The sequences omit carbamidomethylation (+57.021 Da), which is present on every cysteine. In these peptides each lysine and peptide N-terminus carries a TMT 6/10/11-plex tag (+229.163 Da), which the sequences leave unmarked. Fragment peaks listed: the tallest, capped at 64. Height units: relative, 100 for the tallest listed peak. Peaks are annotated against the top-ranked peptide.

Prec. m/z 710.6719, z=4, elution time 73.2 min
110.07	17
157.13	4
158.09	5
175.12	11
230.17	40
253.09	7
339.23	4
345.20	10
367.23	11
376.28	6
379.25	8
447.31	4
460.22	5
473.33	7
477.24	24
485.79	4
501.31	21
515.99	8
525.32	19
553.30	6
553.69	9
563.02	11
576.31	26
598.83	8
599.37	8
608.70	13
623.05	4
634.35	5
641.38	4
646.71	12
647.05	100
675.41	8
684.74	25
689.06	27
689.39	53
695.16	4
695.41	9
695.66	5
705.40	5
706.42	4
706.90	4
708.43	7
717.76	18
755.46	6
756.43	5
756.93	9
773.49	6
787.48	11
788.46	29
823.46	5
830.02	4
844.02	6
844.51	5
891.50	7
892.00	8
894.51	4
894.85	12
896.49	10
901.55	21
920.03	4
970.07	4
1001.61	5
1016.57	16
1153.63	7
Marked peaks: [(175.12, "y1"), (477.24, "y5"), (576.31, "y6"), (689.39, "y7"), (788.46, "y8"), (901.55, "y9"), (1016.57, "y10"), (1153.63, "y11"), (920.03, "y15++"), (345.20, "b1"), (773.49, "b3"), (1001.61, "b5"), (501.31, "b5++"), (787.48, "b8++"), (525.32, "b8+++"), (844.02, "b9++"), (563.02, "b9+++"), (608.70, "b10+++"), (970.07, "b11++"), (647.05, "b11+++"), (684.74, "b12+++"), (717.76, "b13+++"), (755.46, "b14+++"), (158.09, "y1-NH3"), (460.22, "y5-NH3"), (706.42, "prec-NH3++++"), (253.09, "int(HD)"), (110.07, "imm H"), (230.17, "cleaved tag")]
Assignment: DAKLDKSQIHDIVLVGGSTR, probability 99%
Elemental formula: C116[13C]12H218N31[15N]3O37
Monoisotopic mass: 2838.6536 Da
Precursor error: +1.7 ppm
Explained intensity: 67%
Backbone bonds with an ion: 12 of 19
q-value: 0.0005
Precursor neutral mass: 2838.658 Da

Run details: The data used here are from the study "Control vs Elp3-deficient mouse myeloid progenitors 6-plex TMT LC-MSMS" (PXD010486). Sample origin: Mus musculus. FACS-sorted Lin- Sca1- Kit+ cells; RIPA lysis, methanol-chloroform precipitation, TCEP/iodoacetamide, trypsin; TMT 6-plex labelling, offline C18 reversed-phase fractionation into 10 pools; nanoLC C18, Q Exactive Plus, top-20 DDA HCD. Experimental condition: material: bone marrow myeloid progenitor cells (Lineage- Sca1- Kit+); genotypes mixed: control (Elp3 floxed) and Elp3-deficient (Elp3 floxed vav-iCre), 3 each. Protease used: trypsin.